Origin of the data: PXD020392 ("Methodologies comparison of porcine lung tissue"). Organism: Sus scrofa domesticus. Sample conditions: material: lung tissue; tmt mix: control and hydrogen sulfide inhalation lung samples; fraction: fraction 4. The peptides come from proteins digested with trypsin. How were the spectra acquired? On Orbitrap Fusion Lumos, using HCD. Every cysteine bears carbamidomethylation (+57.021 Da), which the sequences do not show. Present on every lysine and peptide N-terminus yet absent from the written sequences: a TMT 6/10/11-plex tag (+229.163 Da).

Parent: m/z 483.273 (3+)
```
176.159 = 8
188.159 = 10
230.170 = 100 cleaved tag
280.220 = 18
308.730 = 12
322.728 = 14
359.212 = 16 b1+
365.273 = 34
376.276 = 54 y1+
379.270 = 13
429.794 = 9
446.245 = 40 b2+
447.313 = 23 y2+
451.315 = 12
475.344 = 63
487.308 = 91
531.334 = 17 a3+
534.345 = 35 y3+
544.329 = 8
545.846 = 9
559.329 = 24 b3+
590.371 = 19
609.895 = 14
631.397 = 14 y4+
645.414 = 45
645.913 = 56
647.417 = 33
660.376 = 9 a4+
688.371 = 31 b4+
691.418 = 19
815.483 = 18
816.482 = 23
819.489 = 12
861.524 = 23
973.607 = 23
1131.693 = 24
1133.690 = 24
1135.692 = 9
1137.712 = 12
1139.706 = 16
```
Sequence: ESIEEPSAK, 99%
Mods: only the fixed ones; Calculated monoisotopic mass: 1446.7972 Da; Intensity explained: 35%; Bond coverage: 8 of 8; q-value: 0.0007; Protein: U5 small nuclear ribonucleoprotein 200 kDa helicase (SNRNP200, A0A8D1TH80); Location: 1059-1067; Organism: Sus scrofa; Order not fixed by the main ion series: none
Probable second peptide in the scan: KGLTDVK/3 at m/z 483.32, with 475.344 = y2+ | 590.371 = y3+ | 691.418 = y4+ | 861.524 = y6+ | 973.607 = b5+